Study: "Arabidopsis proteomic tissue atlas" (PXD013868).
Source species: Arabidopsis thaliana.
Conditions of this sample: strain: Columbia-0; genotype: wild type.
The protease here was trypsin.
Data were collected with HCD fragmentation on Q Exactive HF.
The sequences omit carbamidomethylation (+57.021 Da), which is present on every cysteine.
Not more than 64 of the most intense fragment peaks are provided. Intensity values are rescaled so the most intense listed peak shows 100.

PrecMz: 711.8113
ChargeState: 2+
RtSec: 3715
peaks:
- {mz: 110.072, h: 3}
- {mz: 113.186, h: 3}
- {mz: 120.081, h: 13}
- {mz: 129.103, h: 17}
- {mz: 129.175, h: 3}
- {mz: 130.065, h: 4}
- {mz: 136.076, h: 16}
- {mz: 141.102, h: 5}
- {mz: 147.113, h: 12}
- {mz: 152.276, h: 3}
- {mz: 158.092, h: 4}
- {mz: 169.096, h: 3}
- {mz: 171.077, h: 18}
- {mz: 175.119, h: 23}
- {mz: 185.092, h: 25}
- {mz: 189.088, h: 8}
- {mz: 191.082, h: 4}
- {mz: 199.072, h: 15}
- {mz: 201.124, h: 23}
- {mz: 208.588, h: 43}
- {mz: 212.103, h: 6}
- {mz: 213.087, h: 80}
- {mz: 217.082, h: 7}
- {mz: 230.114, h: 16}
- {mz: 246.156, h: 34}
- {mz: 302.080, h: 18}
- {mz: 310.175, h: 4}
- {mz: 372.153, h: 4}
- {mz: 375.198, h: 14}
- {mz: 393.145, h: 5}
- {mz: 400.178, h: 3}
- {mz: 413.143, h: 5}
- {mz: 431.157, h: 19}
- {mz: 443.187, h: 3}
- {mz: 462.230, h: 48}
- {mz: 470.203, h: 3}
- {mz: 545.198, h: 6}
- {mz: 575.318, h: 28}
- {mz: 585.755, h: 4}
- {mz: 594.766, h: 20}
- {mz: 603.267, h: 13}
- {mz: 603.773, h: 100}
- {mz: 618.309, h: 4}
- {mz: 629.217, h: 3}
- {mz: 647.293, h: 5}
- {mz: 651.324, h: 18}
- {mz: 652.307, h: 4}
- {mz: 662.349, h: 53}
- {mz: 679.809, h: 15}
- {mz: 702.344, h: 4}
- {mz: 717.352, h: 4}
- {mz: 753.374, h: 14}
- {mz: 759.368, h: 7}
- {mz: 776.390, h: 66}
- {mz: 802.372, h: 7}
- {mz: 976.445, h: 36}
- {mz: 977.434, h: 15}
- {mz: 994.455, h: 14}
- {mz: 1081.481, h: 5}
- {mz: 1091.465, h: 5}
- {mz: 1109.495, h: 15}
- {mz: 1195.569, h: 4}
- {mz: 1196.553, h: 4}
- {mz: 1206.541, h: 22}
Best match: ESPDW(+31.99)NSLSEAR
Certainty: fairly confident, 90%
Competing matches: n/a
Chemical formula: C58H87N17O25
Mass error: +1.5 ppm
Matched intensity: 69%
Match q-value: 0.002
Precursor neutral mass: 1421.608 Da
Stretches of unproven order: none
Assignments: {"158.092": "y1-NH3", "175.119": "y1", "185.092": "int. SP", "189.088": "a2", "199.072": "b2-H2O", "201.124": "int. SL", "213.087": "int. PD", "217.082": "b2", "246.156": "y2", "375.198": "y3", "431.157": "int. PDW(+31.99)", "462.230": "y4", "545.198": "int. PDW(+31.99)N", "575.318": "y5", "594.766": "y10-H2O^2", "603.773": "y10^2", "629.217": "b5-H2O", "647.293": "y11^2", "662.349": "y6", "759.368": "y7-NH3", "776.390": "y7", "976.445": "y8-H2O", "977.434": "y8-NH3", "994.455": "y8", "1091.465": "y9-H2O", "1109.495": "y9", "1206.541": "y10"}